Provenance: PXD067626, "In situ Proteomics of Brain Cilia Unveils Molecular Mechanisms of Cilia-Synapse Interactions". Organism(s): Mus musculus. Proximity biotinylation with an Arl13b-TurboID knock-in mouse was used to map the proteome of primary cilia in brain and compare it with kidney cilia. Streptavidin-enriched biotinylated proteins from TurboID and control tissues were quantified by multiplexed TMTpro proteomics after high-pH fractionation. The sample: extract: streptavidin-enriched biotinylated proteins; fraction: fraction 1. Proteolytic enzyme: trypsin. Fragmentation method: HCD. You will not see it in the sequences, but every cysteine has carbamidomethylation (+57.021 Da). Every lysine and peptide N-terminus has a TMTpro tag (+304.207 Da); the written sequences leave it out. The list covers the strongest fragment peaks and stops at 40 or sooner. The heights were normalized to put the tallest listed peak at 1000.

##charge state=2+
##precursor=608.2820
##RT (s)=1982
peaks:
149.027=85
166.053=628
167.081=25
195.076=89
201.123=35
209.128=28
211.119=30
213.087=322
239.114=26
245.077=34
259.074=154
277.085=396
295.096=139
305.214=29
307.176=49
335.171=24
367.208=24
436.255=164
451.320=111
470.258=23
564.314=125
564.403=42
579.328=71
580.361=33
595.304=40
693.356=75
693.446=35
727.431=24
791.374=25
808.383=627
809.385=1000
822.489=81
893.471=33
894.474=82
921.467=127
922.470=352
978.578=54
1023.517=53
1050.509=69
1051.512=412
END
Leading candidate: MQEDIEM[Oxidation] 0.99
Modified residues: oxidation on M7
Elemental formula: C43[13C]7H83N9[15N]2O19S2
Calculated monoisotopic mass: 1214.5484 Da
Precursor error: +0.9 ppm
Intensity explained: 42%
Bonds covered: 6 of 6
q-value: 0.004
Precursor neutral mass: 1214.549 Da
Peptide ends: one end was not made by the enzyme
Labelled peaks: y1+ at 166.053 | b4+ at 808.383 | y2-H2O+ at 277.085 | b1+ at 436.255 | y2+ at 295.096 | b5+ at 921.467 | b2+ at 564.314 | b3+ at 693.356 | b6+ at 1050.509 | internal ED at 245.077 | a5+ at 893.471 | intact tag at 305.214